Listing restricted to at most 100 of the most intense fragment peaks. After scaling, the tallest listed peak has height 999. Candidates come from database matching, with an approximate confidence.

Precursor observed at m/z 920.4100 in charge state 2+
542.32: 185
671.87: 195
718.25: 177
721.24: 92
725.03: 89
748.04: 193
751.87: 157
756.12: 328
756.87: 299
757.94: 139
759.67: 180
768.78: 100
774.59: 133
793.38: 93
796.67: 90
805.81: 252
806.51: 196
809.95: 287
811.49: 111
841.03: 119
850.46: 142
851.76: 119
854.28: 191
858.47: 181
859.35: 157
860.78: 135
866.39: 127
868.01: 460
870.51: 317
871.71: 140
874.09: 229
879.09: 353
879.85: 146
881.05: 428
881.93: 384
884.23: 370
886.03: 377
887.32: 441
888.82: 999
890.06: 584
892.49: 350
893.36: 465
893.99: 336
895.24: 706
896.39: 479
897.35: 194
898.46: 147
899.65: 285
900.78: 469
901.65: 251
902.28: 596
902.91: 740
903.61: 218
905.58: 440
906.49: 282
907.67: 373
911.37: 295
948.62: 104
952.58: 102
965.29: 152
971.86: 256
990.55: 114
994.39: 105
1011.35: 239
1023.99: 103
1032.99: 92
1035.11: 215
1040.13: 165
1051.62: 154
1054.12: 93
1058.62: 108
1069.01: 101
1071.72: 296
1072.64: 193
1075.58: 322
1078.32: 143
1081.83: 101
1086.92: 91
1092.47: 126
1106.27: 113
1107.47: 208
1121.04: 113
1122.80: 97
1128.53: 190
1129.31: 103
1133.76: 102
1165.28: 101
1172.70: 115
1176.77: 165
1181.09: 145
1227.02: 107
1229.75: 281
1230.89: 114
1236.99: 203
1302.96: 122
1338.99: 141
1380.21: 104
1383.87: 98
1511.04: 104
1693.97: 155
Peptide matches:
* DNVAGM[Oxidation]ESNM[Oxidation]EQLLEK	0.90
Theoretical neutral mass: 1838.8026 Da
Precursor mass error: +1.5 ppm
Matched intensity: 2%
Bonds covered: 1 of 15
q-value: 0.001
Organism: Selaginella moellendorffii
Residues the ladder does not order: D1-E7, S8-K16
Marked peaks:
mz,ion
911.37,precursor-H2O^2
1107.47,y9

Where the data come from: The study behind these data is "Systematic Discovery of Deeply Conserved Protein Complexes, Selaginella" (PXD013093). Sample species: Selaginella moellendorffii. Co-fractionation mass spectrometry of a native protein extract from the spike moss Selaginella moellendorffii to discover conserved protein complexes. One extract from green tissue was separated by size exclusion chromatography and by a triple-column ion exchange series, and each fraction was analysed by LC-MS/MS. Experimental condition: run type: fraction series; material: green tissue; extract: native protein extract, size exclusion chromatography; fraction: SEC fraction 04. The proteins had been digested by trypsin. MS instrument: Orbitrap Fusion Lumos. Low-resolution MS/MS; allow 0.5 m/z on fragment masses.